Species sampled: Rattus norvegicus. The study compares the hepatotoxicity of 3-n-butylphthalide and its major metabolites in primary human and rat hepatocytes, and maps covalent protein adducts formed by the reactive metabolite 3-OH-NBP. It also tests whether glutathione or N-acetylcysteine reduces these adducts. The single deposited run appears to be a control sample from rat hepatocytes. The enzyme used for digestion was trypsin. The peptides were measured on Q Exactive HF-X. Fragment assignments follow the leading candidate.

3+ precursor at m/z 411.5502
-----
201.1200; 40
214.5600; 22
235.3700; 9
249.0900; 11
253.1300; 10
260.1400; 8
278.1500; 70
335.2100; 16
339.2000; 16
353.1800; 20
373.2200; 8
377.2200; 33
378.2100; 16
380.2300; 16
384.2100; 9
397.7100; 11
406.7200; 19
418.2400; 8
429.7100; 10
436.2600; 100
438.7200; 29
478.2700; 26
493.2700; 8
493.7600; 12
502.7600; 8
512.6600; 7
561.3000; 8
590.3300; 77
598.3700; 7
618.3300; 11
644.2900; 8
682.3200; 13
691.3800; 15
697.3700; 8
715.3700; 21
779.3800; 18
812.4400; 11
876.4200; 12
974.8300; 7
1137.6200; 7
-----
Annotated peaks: 278.15 = y2, 377.22 = y3, 478.27 = y4, 682.32 = y6, 779.38 = y7, 876.42 = y8, 438.72 = y8^2, 502.76 = y9^2, 260.14 = y2-H2O, 561.30 = y5-CH4SO, 406.72 = y8-CH4SO^2, 429.71 = y8-H2O^2, 493.76 = y9-H2O^2, 339.20 = b3-H2O, 436.26 = b4-H2O, 590.33 = b6-H2O, 201.12 = a2, 249.09 = internal M(+15.99)T
Shortlist:
1. EVKPPGM(+15.99)TVMK, probability 99%
Theoretical neutral mass: 1231.6305 Da | Bonds covered: 7 of 10 | Protein's organism: Rattus norvegicus | Order not shown by the fragments: E1-V2, G6-M7, M10-K11